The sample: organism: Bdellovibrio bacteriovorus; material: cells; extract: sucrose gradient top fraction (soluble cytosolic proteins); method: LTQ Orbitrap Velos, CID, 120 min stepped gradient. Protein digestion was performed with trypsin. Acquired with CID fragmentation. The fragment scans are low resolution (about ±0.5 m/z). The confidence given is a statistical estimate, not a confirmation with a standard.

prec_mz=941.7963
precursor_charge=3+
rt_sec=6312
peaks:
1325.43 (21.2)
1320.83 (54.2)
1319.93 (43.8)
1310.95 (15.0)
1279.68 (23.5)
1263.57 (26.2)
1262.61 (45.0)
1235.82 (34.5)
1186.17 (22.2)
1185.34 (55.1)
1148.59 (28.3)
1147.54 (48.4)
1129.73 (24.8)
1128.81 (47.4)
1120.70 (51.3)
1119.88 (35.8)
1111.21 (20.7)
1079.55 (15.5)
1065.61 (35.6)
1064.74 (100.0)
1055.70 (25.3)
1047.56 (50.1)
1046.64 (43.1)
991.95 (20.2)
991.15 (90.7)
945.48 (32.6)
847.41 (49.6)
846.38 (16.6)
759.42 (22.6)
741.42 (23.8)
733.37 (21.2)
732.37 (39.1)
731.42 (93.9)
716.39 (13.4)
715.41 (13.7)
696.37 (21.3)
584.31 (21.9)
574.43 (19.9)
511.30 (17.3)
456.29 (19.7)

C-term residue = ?
R = arginine.

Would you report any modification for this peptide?
Nope.

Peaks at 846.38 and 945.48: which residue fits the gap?
With a residue mass of 99.07, valine (V) matches the gap of 99.10.

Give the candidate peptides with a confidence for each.
GKPATLQFTPTANSFDTTVDFQGSHR - secure

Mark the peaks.
1064.74 (y19^2), 731.42 (y6), 991.15 (y18^2), 1185.34 (y21^2), 1120.70 (b21^2), 1147.54 (y10), 1128.81 (y20^2), 1262.61 (y11), 1319.93 (y24^2), 1046.64 (y9), 732.37 (y6+i), 1235.82 (y22^2), 945.48 (y8), 1148.59 (y10+i), 1263.57 (y11+i), 1055.70 (y19-H2O^2), 584.31 (y5), 696.37 (b7), 1325.43 (b25^2), 574.43 (y10^2), 456.29 (y4), 846.38 (y7)